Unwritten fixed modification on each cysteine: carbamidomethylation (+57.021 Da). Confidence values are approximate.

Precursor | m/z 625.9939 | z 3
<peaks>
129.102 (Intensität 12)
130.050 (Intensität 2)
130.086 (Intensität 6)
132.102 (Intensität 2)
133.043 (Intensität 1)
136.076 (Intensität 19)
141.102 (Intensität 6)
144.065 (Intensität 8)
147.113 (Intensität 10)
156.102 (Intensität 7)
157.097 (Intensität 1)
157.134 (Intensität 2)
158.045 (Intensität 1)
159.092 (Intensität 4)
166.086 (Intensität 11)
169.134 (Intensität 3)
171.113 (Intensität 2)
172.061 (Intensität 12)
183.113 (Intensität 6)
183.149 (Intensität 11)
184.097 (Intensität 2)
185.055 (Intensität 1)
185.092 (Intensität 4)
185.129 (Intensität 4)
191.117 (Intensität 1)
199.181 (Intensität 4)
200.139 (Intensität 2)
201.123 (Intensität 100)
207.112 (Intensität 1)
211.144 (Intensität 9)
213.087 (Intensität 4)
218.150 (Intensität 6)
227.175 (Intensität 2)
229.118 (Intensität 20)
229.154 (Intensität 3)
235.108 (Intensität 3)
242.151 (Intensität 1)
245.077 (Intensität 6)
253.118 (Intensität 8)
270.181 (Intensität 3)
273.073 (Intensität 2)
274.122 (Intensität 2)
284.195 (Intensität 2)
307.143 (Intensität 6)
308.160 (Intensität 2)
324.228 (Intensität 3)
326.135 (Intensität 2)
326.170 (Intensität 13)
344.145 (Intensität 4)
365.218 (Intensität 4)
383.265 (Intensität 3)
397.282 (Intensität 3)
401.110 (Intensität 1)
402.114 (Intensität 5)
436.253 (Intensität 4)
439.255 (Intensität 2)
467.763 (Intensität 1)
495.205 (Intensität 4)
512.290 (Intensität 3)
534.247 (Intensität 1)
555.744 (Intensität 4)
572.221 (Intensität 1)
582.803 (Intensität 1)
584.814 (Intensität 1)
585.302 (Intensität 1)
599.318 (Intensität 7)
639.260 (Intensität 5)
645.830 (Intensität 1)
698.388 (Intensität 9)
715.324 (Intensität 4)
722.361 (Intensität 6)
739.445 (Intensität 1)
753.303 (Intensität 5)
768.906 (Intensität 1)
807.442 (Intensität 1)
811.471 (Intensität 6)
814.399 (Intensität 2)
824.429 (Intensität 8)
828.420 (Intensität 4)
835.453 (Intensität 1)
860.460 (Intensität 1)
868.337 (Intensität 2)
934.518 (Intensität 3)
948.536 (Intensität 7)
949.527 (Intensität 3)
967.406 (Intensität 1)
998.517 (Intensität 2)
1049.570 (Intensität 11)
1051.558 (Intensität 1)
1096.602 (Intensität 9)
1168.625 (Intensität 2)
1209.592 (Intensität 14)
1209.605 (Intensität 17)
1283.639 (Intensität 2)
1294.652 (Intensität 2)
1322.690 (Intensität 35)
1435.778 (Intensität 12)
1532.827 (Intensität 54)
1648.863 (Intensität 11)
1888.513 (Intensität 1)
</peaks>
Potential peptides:
#1 DIDPLLCTHIVYAFAK: 0.99
Mods: only the fixed ones
Chemical formula: C87H134N20O24S
Monoisotopic mass: 1874.9601 Da
Error: -0.1 ppm
Peak assignments: 129.102 y(1)-H2O | 130.086 y(1)-NH3 | 133.043 imm C(cam) | 136.076 imm Y | 147.113 y(1) | 183.113 y(3)^2+ | 183.149 PL-CO internal | 185.092 DP-CO internal | 199.181 LL-CO internal | 200.139 y(2)-H2O | 201.123 a(2) | 207.112 YA-CO internal | 211.144 PL internal | 213.087 DP internal | 218.150 y(2) | 227.175 LL internal | 229.118 b(2) | 235.108 YA internal | 274.122 LC internal | 324.228 PLL internal | 326.135 b(3)-H2O | 326.170 IDP internal | 344.145 b(3) | 365.218 y(3) | 436.253 y(4) | 439.255 IDPL internal | 599.318 y(5) | 698.388 y(6) | 722.361 PLLCTH internal | 811.471 y(7) | 824.429 y(14)^2+ | 948.536 y(8) | 1049.570 y(9) | 1209.605 y(10) | 1322.690 y(11) | 1435.778 y(12) | 1532.827 y(13)

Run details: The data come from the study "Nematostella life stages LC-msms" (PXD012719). The biological material was derived from Nematostella vectensis. Digestion was done with trypsin. Note that the instrument was Q Exactive. Processing: isotope clusters collapsed and converted to charge 1; other peaks left as measured.